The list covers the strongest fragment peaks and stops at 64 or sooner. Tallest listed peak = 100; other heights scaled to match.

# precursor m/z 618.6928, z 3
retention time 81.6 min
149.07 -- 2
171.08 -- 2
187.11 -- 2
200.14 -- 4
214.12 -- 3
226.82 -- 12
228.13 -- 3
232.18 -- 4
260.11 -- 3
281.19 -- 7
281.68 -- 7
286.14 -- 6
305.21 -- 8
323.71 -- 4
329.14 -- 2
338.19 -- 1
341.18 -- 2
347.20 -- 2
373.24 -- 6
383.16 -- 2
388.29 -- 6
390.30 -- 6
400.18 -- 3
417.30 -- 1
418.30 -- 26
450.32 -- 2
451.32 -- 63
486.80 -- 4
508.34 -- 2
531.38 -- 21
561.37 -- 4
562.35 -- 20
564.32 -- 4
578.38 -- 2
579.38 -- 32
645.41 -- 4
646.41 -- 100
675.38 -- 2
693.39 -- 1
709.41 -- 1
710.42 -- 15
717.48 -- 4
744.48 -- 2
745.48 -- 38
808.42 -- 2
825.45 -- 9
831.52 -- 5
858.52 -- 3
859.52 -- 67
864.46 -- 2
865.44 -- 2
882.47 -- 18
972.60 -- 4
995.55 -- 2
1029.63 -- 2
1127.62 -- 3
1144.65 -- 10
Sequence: [TMTpro]-LIDVNLGDMQK[TMTpro] - very strong
Mods: a TMTpro tag on the N-terminus and a TMTpro tag on K11
Cleavages seen: 10 of 10
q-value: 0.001
Precursor neutral mass: 1853.057 Da
What each peak is:
149.07 -- 2 [?]
171.08 -- 2 [?]
187.11 -- 2 [?]
200.14 -- 4 [internal NL-CO]
214.12 -- 3 [internal VN]
226.82 -- 12 [?]
228.13 -- 3 [internal NL]
232.18 -- 4 [?]
260.11 -- 3 [internal MQ]
281.19 -- 7 [?]
281.68 -- 7 [y2-NH3^2+]
286.14 -- 6 [internal LGD]
305.21 -- 8 [whole tag]
323.71 -- 4 [?]
329.14 -- 2 [internal DVN]
338.19 -- 1 [?]
341.18 -- 2 [?]
347.20 -- 2 [y3-NH3^2+]
373.24 -- 6 [?]
383.16 -- 2 [?]
388.29 -- 6 [?]
390.30 -- 6 [a1]
400.18 -- 3 [internal NLGD]
417.30 -- 1 [?]
418.30 -- 26 [b1]
450.32 -- 2 [?]
451.32 -- 63 [y1]
486.80 -- 4 [?]
508.34 -- 2 [?]
531.38 -- 21 [b2]
561.37 -- 4 [y2-H2O]
562.35 -- 20 [y2-NH3]
564.32 -- 4 [?]
578.38 -- 2 [?]
579.38 -- 32 [y2]
645.41 -- 4 [?]
646.41 -- 100 [b3]
675.38 -- 2 [?]
693.39 -- 1 [y3-NH3]
709.41 -- 1 [?]
710.42 -- 15 [y3]
717.48 -- 4 [a4]
744.48 -- 2 [?]
745.48 -- 38 [b4]
808.42 -- 2 [y4-NH3]
825.45 -- 9 [y4]
831.52 -- 5 [a5]
858.52 -- 3 [?]
859.52 -- 67 [b5]
864.46 -- 2 [y5-H2O]
865.44 -- 2 [y5-NH3]
882.47 -- 18 [y5]
972.60 -- 4 [b6]
995.55 -- 2 [y6]
1029.63 -- 2 [b7]
1127.62 -- 3 [b8-NH3]
1144.65 -- 10 [b8]

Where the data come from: The peptides come from proteins digested with trypsin. Mass spectrometer: Orbitrap Fusion Lumos.